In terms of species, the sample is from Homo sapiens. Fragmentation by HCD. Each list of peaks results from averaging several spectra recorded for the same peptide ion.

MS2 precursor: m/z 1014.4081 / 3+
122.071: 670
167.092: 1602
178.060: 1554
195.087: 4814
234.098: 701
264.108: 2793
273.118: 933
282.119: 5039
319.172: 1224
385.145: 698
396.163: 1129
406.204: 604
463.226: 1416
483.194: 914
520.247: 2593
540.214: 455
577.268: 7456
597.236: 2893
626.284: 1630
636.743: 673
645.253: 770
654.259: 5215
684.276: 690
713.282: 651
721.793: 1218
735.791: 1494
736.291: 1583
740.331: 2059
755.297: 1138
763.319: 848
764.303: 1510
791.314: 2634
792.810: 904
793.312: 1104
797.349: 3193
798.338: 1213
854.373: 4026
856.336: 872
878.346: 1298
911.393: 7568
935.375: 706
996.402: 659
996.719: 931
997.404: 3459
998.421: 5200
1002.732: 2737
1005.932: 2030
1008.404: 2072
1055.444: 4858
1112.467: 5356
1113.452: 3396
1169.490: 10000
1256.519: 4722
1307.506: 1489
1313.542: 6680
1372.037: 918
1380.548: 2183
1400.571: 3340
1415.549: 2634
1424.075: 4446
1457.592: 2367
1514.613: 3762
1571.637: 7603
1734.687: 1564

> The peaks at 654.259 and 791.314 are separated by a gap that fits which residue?
Observed difference: 137.055. Matching residue: histidine (H). Residue mass: 137.059.

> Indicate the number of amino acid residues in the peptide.
Length: 39 residues.

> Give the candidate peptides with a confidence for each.
GHSGGSGGGHSGGSGGNYGGGSGSGGGSGGGYGGGSGSR
Confidence: 99%

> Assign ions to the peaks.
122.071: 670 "?"
167.092: 1602 "a2"
178.060: 1554 "?"
195.087: 4814 "b2"
234.098: 701 "?"
264.108: 2793 "b3-H2O"
273.118: 933 "?"
282.119: 5039 "b3"
319.172: 1224 "y3"
385.145: 698 "?"
396.163: 1129 "b5"
406.204: 604 "y4"
463.226: 1416 "y5"
483.194: 914 "b6"
520.247: 2593 "y6"
540.214: 455 "b7"
577.268: 7456 "y7"
597.236: 2893 "b8"
626.284: 1630 "?"
636.743: 673 "?"
645.253: 770 "b17-H2O 2+"
654.259: 5215 "b9"
684.276: 690 "?"
713.282: 651 "?"
721.793: 1218 "?"
735.791: 1494 "b18 2+"
736.291: 1583 "b18 2+ 13C"
740.331: 2059 "y8"
755.297: 1138 "b19-H2O 2+"
763.319: 848 "a10"
764.303: 1510 "b19 2+"
791.314: 2634 "b10"
792.810: 904 "b20 2+"
793.312: 1104 "b20 2+ 13C"
797.349: 3193 "y9"
798.338: 1213 "?"
854.373: 4026 "y10"
856.336: 872 "?"
878.346: 1298 "b11"
911.393: 7568 "y11"
935.375: 706 "b12"
996.402: 659 "?"
996.719: 931 "?"
997.404: 3459 "?"
998.421: 5200 "y12"
1002.732: 2737 "?"
1005.932: 2030 "?"
1008.404: 2072 "p-H2O 3+"
1055.444: 4858 "y13"
1112.467: 5356 "y14"
1113.452: 3396 "y14 13C"
1169.490: 10000 "y15"
1256.519: 4722 "y16"
1307.506: 1489 "b17"
1313.542: 6680 "y17"
1372.037: 918 "y36-NH3 2+"
1380.548: 2183 "y36 2+"
1400.571: 3340 "y18"
1415.549: 2634 "y37-NH3 2+"
1424.075: 4446 "y37 2+"
1457.592: 2367 "y19"
1514.613: 3762 "y20"
1571.637: 7603 "y21"
1734.687: 1564 "y22"

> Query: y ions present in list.
y3, y4, y5, y6, y7, y8, y9, y10, y11, y12, y13, y14, y15, y16, y17, y18, y19, y20, y21, y22, y36 and y37.